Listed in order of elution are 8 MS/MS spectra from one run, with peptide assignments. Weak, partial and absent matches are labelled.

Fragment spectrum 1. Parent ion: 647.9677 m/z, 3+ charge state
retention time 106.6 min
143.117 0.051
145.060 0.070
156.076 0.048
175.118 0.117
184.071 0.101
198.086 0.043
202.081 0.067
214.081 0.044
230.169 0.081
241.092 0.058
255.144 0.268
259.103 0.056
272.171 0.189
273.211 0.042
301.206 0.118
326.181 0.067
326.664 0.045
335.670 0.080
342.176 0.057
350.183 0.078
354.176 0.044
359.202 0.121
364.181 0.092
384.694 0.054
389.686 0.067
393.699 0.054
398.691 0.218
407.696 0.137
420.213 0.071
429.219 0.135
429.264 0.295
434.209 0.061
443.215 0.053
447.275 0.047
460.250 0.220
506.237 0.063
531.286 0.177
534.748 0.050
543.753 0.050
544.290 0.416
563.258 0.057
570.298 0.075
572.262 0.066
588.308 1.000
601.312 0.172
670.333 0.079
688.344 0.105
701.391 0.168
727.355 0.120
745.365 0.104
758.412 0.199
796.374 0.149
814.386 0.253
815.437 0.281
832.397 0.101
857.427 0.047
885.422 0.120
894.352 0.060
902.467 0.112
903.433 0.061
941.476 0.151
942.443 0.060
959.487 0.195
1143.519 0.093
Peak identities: 145.060 is int. GS, 175.118 is y1, 184.071 is int. GSG-H2O, 202.081 is int. GSG, 230.169 is cleaved tag, 255.144 is y2-NH3, 259.103 is int. GSGG, 272.171 is y2, 273.211 is a1, 301.206 is b1, 342.176 is y3-NH3, 359.202 is y3, 429.264 is b2, 460.250 is y4, 531.286 is y5, 544.290 is b3, 570.298 is y6-H2O, 588.308 is y6, 601.312 is b4, 670.333 is b5-H2O, 688.344 is b5, 701.391 is y7, 727.355 is b6-H2O, 745.365 is b6, 758.412 is y8, 814.386 is b7-H3PO4, 815.437 is y9, 885.422 is b8-H3PO4, 894.352 is b7-H2O, 902.467 is y10, 941.476 is y11-H2O, 942.443 is b9-H3PO4, 959.487 is y11, 1143.519 is b12-H3PO4
Peptide: (tmt)-AQN(deam)GSGS(ph)AGSGGLGATSPR
Est. probability: 0.90
Precursor mass error: +1.1 ppm; Backbone bonds with an ion: 17 of 18; Order not fixed by the main ion series: S7-A8

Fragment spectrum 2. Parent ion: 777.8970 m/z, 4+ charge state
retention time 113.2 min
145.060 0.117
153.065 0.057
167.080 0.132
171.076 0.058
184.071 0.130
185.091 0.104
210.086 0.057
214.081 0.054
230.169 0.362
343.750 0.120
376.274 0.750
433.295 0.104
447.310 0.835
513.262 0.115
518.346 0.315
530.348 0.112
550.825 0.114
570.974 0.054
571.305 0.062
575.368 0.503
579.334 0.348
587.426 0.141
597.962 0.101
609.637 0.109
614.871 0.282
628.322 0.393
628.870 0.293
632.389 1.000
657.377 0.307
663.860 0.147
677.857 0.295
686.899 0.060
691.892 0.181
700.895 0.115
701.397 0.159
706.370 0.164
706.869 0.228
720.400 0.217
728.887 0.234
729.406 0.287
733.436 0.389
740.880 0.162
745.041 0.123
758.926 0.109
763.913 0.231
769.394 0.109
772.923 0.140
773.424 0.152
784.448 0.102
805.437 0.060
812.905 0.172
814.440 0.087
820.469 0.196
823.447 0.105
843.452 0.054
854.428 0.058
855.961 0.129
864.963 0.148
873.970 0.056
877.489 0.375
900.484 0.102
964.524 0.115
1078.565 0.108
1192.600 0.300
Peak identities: 145.060 is int. SG, 230.169 is cleaved tag, 343.750 is b2++, 376.274 is y1, 447.310 is y2, 518.346 is y3, 550.825 is b8-H3PO4++, 571.305 is b7++, 575.368 is y4, 579.334 is b9-H3PO4++, 587.426 is b1, 628.322 is b9++, 628.870 is b10-H3PO4++, 632.389 is y5, 657.377 is b11-H3PO4++, 677.857 is b10++, 700.895 is b12-H3PO4++, 701.397 is b12-H3PO4++ isotope, 706.370 is b11++, 706.869 is b11++ isotope, 729.406 is b13-H3PO4++, 733.436 is y6, 740.880 is b12-H2O++, 769.394 is b13-H2O++, 772.923 is b14-H3PO4++, 773.424 is b14-H3PO4++ isotope, 812.905 is b14-H2O++, 820.469 is y7, 823.447 is b15-H3PO4++, 873.970 is b16-H3PO4++, 877.489 is y8, 964.524 is y9, 1078.565 is y11, 1192.600 is y13
Peptide: (tmt)-K(tmt)VSS(ph)SGGGGVGSGSTTAGGGGSGSTGGAAK(tmt) selected as M+1
Est. probability: 0.35
Other contenders: (tmt)-K(tmt)VSSS(ph)GGGGVGSGSTTAGGGGSGSTGGAAK(tmt) selected as M+1, probability 0.35; (tmt)-K(tmt)VS(ph)SSGGGGVGSGSTTAGGGGSGSTGGAAK(tmt) selected as M+1, probability 0.25
Same sequence; the site is what is uncertain.

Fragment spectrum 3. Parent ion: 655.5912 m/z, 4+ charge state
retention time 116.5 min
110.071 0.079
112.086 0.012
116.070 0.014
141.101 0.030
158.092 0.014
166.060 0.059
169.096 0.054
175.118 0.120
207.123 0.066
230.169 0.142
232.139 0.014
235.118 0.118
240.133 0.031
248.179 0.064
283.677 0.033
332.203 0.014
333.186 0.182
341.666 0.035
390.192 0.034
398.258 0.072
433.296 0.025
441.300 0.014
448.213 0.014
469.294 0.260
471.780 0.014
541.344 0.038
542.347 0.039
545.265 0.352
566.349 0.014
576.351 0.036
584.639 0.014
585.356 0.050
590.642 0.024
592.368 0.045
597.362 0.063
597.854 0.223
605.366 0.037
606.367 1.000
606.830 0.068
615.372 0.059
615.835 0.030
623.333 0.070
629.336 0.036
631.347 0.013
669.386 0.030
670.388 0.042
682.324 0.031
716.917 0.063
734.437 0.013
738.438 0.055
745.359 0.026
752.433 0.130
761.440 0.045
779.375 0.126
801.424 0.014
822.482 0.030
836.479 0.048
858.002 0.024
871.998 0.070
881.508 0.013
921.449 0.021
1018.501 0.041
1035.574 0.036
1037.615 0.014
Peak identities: 110.071 is immonium H, 112.086 is immonium R-NH3, 158.092 is y1-NH3, 175.118 is y1, 230.169 is cleaved tag, 232.139 is y2, 240.133 is int. AAP, 333.186 is y3, 341.666 is y6++, 390.192 is y7++, 398.258 is b2, 441.300 is a3, 448.213 is y4, 469.294 is b3, 545.265 is y5, 566.349 is b4, 682.324 is y6, 716.917 is b12-H3PO4++, 734.437 is b6, 752.433 is b13-H3PO4++, 779.375 is y7, 801.424 is b13++, 836.479 is b15-H3PO4++, 871.998 is b16-H3PO4++, 921.449 is y9, 1018.501 is y10
Peptide: (tmt)-PAAPPAGSK(tmt)S(ph)AGAPAAPHPDTGR
Est. probability: 0.55
Other contenders: (tmt)-PAAPPAGS(ph)K(tmt)SAGAPAAPHPDTGR, probability 0.45
Same sequence; the site is what is uncertain.

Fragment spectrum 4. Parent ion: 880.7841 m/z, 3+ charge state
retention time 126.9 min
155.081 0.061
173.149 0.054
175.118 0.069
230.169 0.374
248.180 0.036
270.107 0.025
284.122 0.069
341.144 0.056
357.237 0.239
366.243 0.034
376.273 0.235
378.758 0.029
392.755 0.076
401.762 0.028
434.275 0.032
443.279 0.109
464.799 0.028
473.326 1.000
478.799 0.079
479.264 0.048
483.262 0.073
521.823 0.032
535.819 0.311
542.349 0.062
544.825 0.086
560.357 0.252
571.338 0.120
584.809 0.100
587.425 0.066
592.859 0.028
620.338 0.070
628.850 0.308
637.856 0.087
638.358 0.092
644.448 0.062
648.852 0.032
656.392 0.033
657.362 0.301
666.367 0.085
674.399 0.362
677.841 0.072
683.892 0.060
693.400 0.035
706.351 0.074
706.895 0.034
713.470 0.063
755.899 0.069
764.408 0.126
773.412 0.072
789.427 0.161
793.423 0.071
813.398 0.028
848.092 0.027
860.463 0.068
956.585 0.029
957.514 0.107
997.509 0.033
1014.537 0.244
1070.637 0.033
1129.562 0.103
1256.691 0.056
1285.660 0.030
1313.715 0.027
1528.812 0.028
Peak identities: 155.081 is int. GP, 230.169 is cleaved tag, 270.107 is int. DGP, 284.122 is int. PAD, 341.144 is int. DGPA, 357.237 is b3-H3PO4++, 376.273 is y1, 392.755 is b4-H3PO4++, 443.279 is b5-H3PO4++, 473.326 is y2, 478.799 is b6-H3PO4++, 479.264 is y7++, 483.262 is b5-H2O++, 535.819 is b7-H3PO4++, 542.349 is y3-H2O, 560.357 is y3, 571.338 is b8-H3PO4++, 584.809 is b7++, 587.425 is b1, 628.850 is b9-H3PO4++, 644.448 is b2, 656.392 is y4-H2O, 657.362 is b10-H3PO4++, 674.399 is y4, 677.841 is b9++, 706.351 is b10++, 706.895 is b11-H3PO4++, 713.470 is b3-H3PO4, 764.408 is b12-H3PO4++, 789.427 is y5, 793.423 is b3-H2O, 813.398 is b12++, 860.463 is y6, 956.585 is b6-H3PO4, 957.514 is y7, 997.509 is y8-NH3, 1014.537 is y8, 1070.637 is b7-H3PO4, 1129.562 is y9, 1256.691 is b9-H3PO4, 1285.660 is y11, 1313.715 is b10-H3PO4
Peptide: (tmt)-K(tmt)GS(ph)ATANADGVDGPADNSPK(tmt) selected as M+1
Est. probability: 0.90
Other contenders: (tmt)-K(tmt)GSAT(ph)ANADGVDGPADNSPK(tmt) selected as M+1, probability 0.10
Same sequence; the site is what is uncertain.
Backbone bonds with an ion: 14 of 19; Order not fixed by the main ion series: S3-N7, A8-D9

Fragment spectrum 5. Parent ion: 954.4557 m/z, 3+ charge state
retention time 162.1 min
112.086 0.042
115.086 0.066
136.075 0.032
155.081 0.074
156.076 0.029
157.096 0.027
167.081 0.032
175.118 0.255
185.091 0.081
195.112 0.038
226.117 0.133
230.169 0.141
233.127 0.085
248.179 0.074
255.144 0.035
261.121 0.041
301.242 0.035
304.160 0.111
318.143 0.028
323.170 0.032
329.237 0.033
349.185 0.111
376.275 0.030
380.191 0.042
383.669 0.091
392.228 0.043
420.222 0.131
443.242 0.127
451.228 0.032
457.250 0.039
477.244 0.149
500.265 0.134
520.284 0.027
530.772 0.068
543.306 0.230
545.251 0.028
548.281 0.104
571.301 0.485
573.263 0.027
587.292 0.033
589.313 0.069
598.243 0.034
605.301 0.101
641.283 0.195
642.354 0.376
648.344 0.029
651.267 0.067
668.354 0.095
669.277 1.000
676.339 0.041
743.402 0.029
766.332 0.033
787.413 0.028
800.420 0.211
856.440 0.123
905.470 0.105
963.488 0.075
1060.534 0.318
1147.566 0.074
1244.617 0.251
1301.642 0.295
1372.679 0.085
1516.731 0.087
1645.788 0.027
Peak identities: 112.086 is immonium R-NH3, 136.075 is immonium Y, 155.081 is int. PG, 157.096 is int. PS-CO, 167.081 is int. PS-H2O, 175.118 is y1, 185.091 is int. PS, 195.112 is int. PP, 226.117 is int. PQ, 230.169 is cleaved tag, 233.127 is int. PY-CO, 261.121 is int. PY, 304.160 is y2, 318.143 is int. PYG, 323.170 is int. GAPP, 349.185 is int. PPPG, 380.191 is int. PPGAG, 420.222 is int. PPPGA, 443.242 is b3-H3PO4, 451.228 is int. PPGAGA, 477.244 is int. PPPGAG, 500.265 is b4-H3PO4, 530.772 is y9++, 571.301 is b5-H3PO4, 598.243 is b4, 641.283 is a5, 642.354 is y5, 651.267 is b5-H2O, 668.354 is b6-H3PO4, 669.277 is b5, 743.402 is y6, 766.332 is b6, 800.420 is y7, 963.488 is y8, 1060.534 is y9, 1147.566 is y10, 1244.617 is y11, 1301.642 is y12, 1372.679 is y13, 1516.731 is y15
Peptide: (tmt)-SGS(ph)GAPPPGAGAGAGSAGPSPYGTPQIER selected as M+1
Est. probability: 0.80
Other contenders: (tmt)-S(ph)GSGAPPPGAGAGAGSAGPSPYGTPQIER selected as M+1, probability 0.20
Same sequence; the site is what is uncertain.

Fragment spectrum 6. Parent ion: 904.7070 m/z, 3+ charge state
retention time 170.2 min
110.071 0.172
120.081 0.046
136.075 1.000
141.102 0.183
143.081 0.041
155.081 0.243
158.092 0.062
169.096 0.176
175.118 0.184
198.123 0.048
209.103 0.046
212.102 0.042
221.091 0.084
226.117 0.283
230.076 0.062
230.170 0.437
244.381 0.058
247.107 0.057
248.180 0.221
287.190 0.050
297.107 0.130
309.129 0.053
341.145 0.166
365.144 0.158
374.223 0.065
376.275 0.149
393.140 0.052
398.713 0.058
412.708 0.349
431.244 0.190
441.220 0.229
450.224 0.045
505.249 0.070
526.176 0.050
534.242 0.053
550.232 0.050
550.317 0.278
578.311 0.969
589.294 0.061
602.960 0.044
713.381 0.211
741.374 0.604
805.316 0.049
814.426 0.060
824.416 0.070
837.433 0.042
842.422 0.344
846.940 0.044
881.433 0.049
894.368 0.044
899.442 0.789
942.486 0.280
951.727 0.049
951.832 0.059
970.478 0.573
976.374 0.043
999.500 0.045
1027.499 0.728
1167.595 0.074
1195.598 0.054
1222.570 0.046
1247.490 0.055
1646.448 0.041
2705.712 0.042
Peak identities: 110.071 is immonium H, 120.081 is immonium F, 136.075 is immonium Y, 141.102 is int. PA-CO, 143.081 is int. AA, 155.081 is int. GP, 169.096 is int. PA, 209.103 is int. HA, 221.091 is int. GY, 226.117 is int. AGP, 230.076 is int. N(deam)GG, 230.170 is cleaved tag, 287.190 is b1, 297.107 is y2, 309.129 is int. GGGH, 341.145 is int. PAGD, 374.223 is b2, 393.140 is y4-H2O, 431.244 is b3, 526.176 is y5, 550.317 is a4, 578.311 is b4, 713.381 is a5, 741.374 is b5, 805.316 is y8, 814.426 is a6, 824.416 is b6-H2O, 842.422 is b6, 881.433 is b7-H2O, 899.442 is b7, 942.486 is a8, 970.478 is b8, 976.374 is y11, 999.500 is a9, 1027.499 is b9, 1167.595 is a11, 1195.598 is b11, 1247.490 is y14-H3PO4
Peptide: (tmt)-GSGFYTGAGPAGDT(ph)STGGGHAAN(deam)GGYD
Est. probability: 0.90
Precursor mass error: +0.6 ppm; Backbone bonds with an ion: 14 of 26; Order not fixed by the main ion series: P10-A11, G12-T16, H20-A22, N23-G25, Y26-D27

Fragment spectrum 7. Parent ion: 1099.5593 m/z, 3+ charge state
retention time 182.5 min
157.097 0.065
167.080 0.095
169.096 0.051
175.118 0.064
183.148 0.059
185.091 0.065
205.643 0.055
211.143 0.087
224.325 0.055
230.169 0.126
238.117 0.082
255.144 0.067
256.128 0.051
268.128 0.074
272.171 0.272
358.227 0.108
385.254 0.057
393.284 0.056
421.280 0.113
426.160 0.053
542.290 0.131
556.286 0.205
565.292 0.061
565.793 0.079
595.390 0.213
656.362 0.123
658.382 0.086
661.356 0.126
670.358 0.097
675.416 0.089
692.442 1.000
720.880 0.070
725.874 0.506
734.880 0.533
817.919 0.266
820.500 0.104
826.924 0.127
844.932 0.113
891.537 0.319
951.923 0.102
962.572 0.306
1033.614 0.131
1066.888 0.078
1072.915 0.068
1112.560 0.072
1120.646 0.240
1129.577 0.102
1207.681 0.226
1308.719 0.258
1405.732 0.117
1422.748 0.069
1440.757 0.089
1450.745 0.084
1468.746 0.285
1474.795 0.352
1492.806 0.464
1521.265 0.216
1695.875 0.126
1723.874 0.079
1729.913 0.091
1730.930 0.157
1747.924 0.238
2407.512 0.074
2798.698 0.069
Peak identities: 157.097 is int. PS-CO, 167.080 is int. PS-H2O, 169.096 is int. AP, 175.118 is y1, 183.148 is int. PL-CO, 185.091 is int. PS, 211.143 is int. PL, 230.169 is cleaved tag, 238.117 is int. PSA-H2O, 255.144 is y2-NH3, 256.128 is int. PSA, 272.171 is y2, 358.227 is b1, 385.254 is y3, 421.280 is int. PPLL, 556.286 is b9-H2O++, 565.292 is b9++, 565.793 is b9++ isotope, 595.390 is y5, 658.382 is b4, 661.356 is b11-H2O++, 670.358 is b11++, 675.416 is y6-NH3, 692.442 is y6, 725.874 is b12-H2O++, 734.880 is b12++, 817.919 is b14-H2O++, 820.500 is y7, 826.924 is b14++, 891.537 is y8, 962.572 is y9, 1033.614 is y10, 1112.560 is b9-NH3, 1120.646 is y11, 1129.577 is b9, 1207.681 is y12, 1308.719 is y13, 1440.757 is a12, 1450.745 is b12-H2O, 1468.746 is b12, 1474.795 is y15-H3PO4, 1695.875 is a15, 1723.874 is b15, 1729.913 is y18-H3PO4, 1730.930 is y18-H3PO4 isotope
Peptide: (tmt)-QGSRPGSTEPLEPSAPS(ph)TSSAAAQPPLLPR selected as M+1
Est. probability: 0.70
Other contenders: (tmt)-QGSRPGSTEPLEPS(ph)APSTSSAAAQPPLLPR selected as M+1, probability 0.25
Same sequence; the site is what is uncertain.

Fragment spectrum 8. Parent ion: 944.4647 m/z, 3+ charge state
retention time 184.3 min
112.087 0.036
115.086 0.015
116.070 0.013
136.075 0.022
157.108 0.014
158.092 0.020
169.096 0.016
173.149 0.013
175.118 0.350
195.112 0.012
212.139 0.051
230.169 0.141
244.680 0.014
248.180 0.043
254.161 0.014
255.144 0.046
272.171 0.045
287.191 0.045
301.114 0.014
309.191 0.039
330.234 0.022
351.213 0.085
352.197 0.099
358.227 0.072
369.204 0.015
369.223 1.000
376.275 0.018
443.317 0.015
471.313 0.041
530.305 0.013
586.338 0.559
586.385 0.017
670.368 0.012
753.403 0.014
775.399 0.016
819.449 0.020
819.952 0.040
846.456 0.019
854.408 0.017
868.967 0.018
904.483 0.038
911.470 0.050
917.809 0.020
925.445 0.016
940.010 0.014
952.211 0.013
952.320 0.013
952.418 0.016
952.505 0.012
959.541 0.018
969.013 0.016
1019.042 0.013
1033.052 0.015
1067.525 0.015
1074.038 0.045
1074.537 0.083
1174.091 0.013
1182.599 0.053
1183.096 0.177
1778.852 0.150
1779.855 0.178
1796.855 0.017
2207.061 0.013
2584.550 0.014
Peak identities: 112.087 is immonium R-NH3, 136.075 is immonium Y, 157.108 is y1-H2O, 158.092 is y1-NH3, 175.118 is y1, 195.112 is int. PP, 230.169 is cleaved tag, 254.161 is y2-H2O, 255.144 is y2-NH3, 272.171 is y2, 287.191 is b1, 301.114 is int. AGGD, 330.234 is a2, 351.213 is y3-H2O, 352.197 is y3-NH3, 358.227 is b2, 369.223 is y3, 443.317 is a3, 471.313 is b3, 530.305 is int. PYLR, 586.338 is b4, 846.456 is b6, 854.408 is y10, 868.967 is b17-H3PO4++, 904.483 is b18-H3PO4++, 911.470 is precursor-H3PO4+++, 925.445 is y11, 940.010 is b19-H3PO4++, 959.541 is b7, 1067.525 is y13, 1074.038 is y25-H3PO4++, 1074.537 is y25-H3PO4++ isotope, 1182.599 is b26-H3PO4++, 1183.096 is b26-H3PO4++ isotope
Peptide: (tmt)-GALDPYLRGPS(ph)GGGGVAAAGGAAGGDPPR selected as M+1
Est. probability: 0.99
Backbone bonds with an ion: 12 of 28; Order not fixed by the main ion series: P5-Y6, R8-V16, G20-D26

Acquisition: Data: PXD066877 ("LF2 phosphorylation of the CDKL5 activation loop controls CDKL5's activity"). Species of origin: Chlamydomonas reinhardtii. Sample details: method: TMT 6-plex, Q Exactive Plus. Proteolytic enzyme: trypsin. The spectra were recorded with HCD fragmentation.